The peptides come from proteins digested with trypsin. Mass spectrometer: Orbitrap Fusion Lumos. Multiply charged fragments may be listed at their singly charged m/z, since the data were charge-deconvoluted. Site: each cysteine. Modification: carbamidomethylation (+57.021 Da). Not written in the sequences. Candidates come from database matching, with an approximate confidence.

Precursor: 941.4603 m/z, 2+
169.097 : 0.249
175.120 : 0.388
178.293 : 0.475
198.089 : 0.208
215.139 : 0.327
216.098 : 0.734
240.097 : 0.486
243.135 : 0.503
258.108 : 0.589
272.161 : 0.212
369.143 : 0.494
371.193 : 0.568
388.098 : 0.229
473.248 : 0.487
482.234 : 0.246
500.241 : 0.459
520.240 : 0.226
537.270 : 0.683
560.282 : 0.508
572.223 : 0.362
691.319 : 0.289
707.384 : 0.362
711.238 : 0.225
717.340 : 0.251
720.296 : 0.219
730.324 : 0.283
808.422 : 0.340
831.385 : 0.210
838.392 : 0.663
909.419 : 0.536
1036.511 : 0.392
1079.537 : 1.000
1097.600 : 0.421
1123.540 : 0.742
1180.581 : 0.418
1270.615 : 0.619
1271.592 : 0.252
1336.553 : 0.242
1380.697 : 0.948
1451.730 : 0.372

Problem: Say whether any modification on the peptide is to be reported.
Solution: The answer is no.

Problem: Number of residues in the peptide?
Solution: It contains 18 residues.

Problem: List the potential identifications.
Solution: SQSQASLTGLAFMSPSNR - near certain, 99%

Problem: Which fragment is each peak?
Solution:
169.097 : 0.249 none
175.120 : 0.388 y1
178.293 : 0.475 none
198.089 : 0.208 b2-H2O
215.139 : 0.327 int(LT)
216.098 : 0.734 b2
240.097 : 0.486 none
243.135 : 0.503 none
258.108 : 0.589 none
272.161 : 0.212 int(ASL)
369.143 : 0.494 none
371.193 : 0.568 none
388.098 : 0.229 none
473.248 : 0.487 y4
482.234 : 0.246 none
500.241 : 0.459 none
520.240 : 0.226 none
537.270 : 0.683 none
560.282 : 0.508 y5
572.223 : 0.362 b6-NH3
691.319 : 0.289 y6
707.384 : 0.362 none
711.238 : 0.225 none
717.340 : 0.251 none
720.296 : 0.219 none
730.324 : 0.283 none
808.422 : 0.340 none
831.385 : 0.210 none
838.392 : 0.663 y7
909.419 : 0.536 y8
1036.511 : 0.392 none
1079.537 : 1.000 y10
1097.600 : 0.421 none
1123.540 : 0.742 none
1180.581 : 0.418 y11
1270.615 : 0.619 none
1271.592 : 0.252 none
1336.553 : 0.242 none
1380.697 : 0.948 y13
1451.730 : 0.372 y14